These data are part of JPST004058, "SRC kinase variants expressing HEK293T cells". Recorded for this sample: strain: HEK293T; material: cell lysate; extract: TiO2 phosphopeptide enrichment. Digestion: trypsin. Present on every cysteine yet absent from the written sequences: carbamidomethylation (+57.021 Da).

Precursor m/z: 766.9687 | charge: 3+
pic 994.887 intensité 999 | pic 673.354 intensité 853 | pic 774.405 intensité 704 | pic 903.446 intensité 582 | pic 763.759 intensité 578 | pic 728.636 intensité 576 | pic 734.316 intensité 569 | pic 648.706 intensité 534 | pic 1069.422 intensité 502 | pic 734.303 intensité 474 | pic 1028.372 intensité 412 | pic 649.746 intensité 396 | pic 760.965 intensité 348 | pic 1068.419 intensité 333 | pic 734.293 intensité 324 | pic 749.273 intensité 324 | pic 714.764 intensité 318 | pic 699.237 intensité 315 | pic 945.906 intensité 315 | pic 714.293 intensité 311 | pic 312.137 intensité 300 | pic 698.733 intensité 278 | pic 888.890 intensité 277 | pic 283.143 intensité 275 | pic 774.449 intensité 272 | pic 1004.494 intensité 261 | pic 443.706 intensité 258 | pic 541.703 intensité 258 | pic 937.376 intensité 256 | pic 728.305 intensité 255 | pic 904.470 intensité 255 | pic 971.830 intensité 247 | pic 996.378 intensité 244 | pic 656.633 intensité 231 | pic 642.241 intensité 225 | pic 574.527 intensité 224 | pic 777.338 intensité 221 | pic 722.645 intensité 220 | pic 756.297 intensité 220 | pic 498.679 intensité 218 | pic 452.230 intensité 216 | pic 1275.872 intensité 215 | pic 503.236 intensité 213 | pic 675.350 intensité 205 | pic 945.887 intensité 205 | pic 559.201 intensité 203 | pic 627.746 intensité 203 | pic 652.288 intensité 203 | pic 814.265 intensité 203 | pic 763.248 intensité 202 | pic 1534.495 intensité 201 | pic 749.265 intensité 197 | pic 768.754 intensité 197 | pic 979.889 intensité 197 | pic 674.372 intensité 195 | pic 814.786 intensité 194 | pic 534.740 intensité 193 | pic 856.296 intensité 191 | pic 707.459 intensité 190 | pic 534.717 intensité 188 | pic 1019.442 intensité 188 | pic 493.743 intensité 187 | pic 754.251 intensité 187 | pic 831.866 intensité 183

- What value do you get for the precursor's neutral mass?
  The expression (m/z − 1.00728) × 3 evaluates to 2297.884 Da.

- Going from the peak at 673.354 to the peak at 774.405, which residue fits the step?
  The separation is 101.051, consistent with threonine (T) at residue mass 101.048.

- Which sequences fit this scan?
  1) YFDNKDDDS[Phospho]DTETSNDLPK | 0.99

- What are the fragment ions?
  673.35 is y6, 774.41 is y7, 903.45 is y8, 452.23 is y8++, 1004.49 is y9, 937.38 is y16++, 994.89 is y17++, 1068.42 is y18++, 698.73 is b11++, 763.25 is b12++, 971.83 is b16++, 1028.37 is b17++, 493.74 is y9-H2O++, 652.29 is y12-H3PO4++, 945.89 is y17-H3PO4++, 1019.44 is y18-H3PO4++, 498.68 is b8-NH3++, 541.70 is b9-H3PO4++, 649.75 is b11-H3PO4++, 754.25 is b12-H2O++, 283.14 is a2, 734.32 is precursor-H3PO4+++, 760.97 is precursor-H2O+++, 699.24 is b11++ M+1

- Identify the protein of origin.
  Zinc finger protein 639 (ZNF639, Q9UID6), residues 52 to 70.